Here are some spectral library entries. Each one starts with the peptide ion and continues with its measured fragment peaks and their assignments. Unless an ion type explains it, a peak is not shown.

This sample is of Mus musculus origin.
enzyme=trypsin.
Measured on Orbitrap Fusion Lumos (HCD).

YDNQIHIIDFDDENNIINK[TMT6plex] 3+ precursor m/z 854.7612
120.081 (9) "F immonium"
136.076 (16) "Y immonium"
223.155 (7) "int. IH-CO"
229.093 (5) "int. NN"
230.170 (33) "whole tag"
235.108 (9) "int. DF-CO"
243.109 (6) "int. NQ"
251.150 (10) "int. IH"
263.103 (5) "int. DF"
279.098 (4) "b(2)"
364.235 (5) "int. IHI"
376.276 (30) "y(1)"
378.130 (6) "int. DFD"
473.292 (8) "y(2)-NH3"
479.261 (6) "int. HIID"
490.319 (76) "y(2)"
521.199 (9) "b(4)"
603.402 (100) "y(3)"
716.486 (14) "y(4)"
743.347 (7) "a(6)"
771.341 (23) "b(6)"
830.529 (5) "y(5)"
856.431 (5) "a(7)"
884.424 (18) "b(7)"
997.508 (9) "b(8)"
1112.534 (8) "b(9)"
1489.651 (5) "b(12)"
1490.657 (8) "b(12) isotope"
Reliability: 99%

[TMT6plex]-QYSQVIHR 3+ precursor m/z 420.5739
136.076 (56) "Y immonium"
156.592 (5) "y(2)(2+)"
158.092 (5) "y(1)-NH3"
175.119 (59) "y(1)"
230.170 (38) "whole tag"
251.150 (12) "int. IH"
294.168 (6) "y(2)-H2O"
295.151 (15) "y(2)-NH3"
312.178 (36) "y(2)"
330.234 (23) "a(1)"
358.229 (100) "b(1)"
408.235 (5) "y(3)-NH3"
425.262 (53) "y(3)"
493.298 (14) "a(2)"
521.292 (50) "b(2)"
524.331 (22) "y(4)"
580.330 (8) "a(3)"
590.314 (23) "b(3)-H2O"
608.325 (27) "b(3)"
635.362 (17) "y(5)-NH3"
652.390 (8) "y(5)"
708.388 (12) "a(4)"
718.371 (5) "b(4)-H2O"
736.383 (22) "b(4)"
Reliability: 99%